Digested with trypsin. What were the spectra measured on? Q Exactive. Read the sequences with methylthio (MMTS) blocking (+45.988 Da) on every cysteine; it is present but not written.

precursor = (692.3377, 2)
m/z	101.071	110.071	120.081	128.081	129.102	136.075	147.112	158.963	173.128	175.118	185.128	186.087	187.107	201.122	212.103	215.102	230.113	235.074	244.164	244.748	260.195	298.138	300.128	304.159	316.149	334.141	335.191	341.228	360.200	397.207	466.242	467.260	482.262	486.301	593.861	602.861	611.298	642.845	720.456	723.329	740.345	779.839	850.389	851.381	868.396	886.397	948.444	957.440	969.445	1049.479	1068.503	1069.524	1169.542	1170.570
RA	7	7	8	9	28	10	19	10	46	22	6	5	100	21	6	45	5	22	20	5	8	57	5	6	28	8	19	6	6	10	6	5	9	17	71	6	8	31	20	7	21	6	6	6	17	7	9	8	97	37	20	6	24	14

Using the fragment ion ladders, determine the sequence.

Precursor at m/z 692.3377 and 2+, hence neutral mass 1382.661 Da.

Beginning at water plus a proton (19.018), read the y ions from the C-terminus:
y1 147.112: +128.094 = K
y3 335.191: +188.079 = a gap (could be G + M, or S + T, in either order)
y4 482.262: +147.071 = F
y5 611.298: +129.036 = E
y6 740.345: +129.047 = E
y7 868.396: +128.051 = Q
y8 969.445: +101.049 = T
y9 1068.503: +99.058 = V
y10 1169.542: +101.039 = T
Between the last y ion and the whole peptide (MH+): 214.13 = a gap (could be L/I + T, in either order)

b series | from N-terminus | start H+ (1.007):
b2 215.102: +214.095 = a gap (could be D + V, in either order)
b3 316.149: +101.047 = T
b 1049.479: +733.330 = a gap of unknown composition
Subtracting water and the last b ion from MH+: 316.18 = a gap of unknown composition

Together the steps give [gap 214.095]TVTQEEF[gap 188.079]K, with each open stretch written as its mass.

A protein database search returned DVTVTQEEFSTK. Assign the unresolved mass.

- DV: calculated 214.095, observed 214.095
- ST: calculated 188.080, observed 188.079
Calculated mass 1382.657 Da; observed 1382.661 Da.

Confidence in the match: 99%
Ion assignments:
Imm-Q 101.071
Imm-F 120.081
y1-H2O 129.102
y1 147.112
int. VT-CO 173.128
a2 187.107
int. VT 201.122
int. TQ-H2O 212.103
b2 215.102
int. TQ 230.113
b3-H2O 298.138
b3 316.149
y3 335.191
b4-H2O 397.207
y4 482.262
y5 611.298
y6-NH3 723.329
y6 740.345
y7-H2O 850.389
y7-NH3 851.381
y7 868.396
y8 969.445
b9 1049.479
y9 1068.503
y10 1169.542